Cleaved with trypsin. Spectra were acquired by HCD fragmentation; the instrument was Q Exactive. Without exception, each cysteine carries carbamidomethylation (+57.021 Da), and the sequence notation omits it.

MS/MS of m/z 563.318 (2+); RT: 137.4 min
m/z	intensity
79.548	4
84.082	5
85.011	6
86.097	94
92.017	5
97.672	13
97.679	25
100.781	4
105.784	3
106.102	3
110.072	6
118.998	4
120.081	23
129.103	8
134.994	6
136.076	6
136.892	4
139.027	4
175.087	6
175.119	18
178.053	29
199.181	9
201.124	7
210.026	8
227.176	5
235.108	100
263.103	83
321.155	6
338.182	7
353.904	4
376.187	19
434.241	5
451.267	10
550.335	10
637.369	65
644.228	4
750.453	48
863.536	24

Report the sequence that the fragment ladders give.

The precursor appears at m/z 563.318 with charge 2+; its neutral mass is 1124.621 Da.

y ions in order from the C-terminus, measured from water plus a proton (19.018):
y1 175.119: +156.101 = R
y2 338.182: +163.063 = Y
y3 451.267: +113.085 = L/I
y4 550.335: +99.068 = V
y5 637.369: +87.034 = S
y6 750.453: +113.084 = L/I
y7 863.536: +113.083 = L/I
Gap between the last y ion and the whole peptide (MH+): 262.09 = a gap that could be D + F, or M + M

b series, reading in from the N-terminus, initial value a proton (1.007):
b2 263.103: +262.096 = a gap that could be D + F, or M + M
b3 376.187: +113.084 = L/I

That gives <262.096>LLSVLYR; these steps do not settle the rest. Each L may be isoleucine.

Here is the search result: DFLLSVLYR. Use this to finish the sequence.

262.096 Da is DF, whose residues add up to 262.095.
The peptide's calculated mass is 1124.623 Da.

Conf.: very high
Annotated peaks: 235.108 = a2, 86.097 = imm L/I, 263.103 = b2, 637.369 = y5, 750.453 = y6, 863.536 = y7, 120.081 = imm F, 376.187 = b3, 175.119 = y1, 550.335 = y4, 451.267 = y3, 199.181 = LL-CO internal, 338.182 = y2, 201.124 = LS internal, 321.155 = y2-NH3, 136.076 = imm Y, 227.176 = LL internal, 434.241 = y3-NH3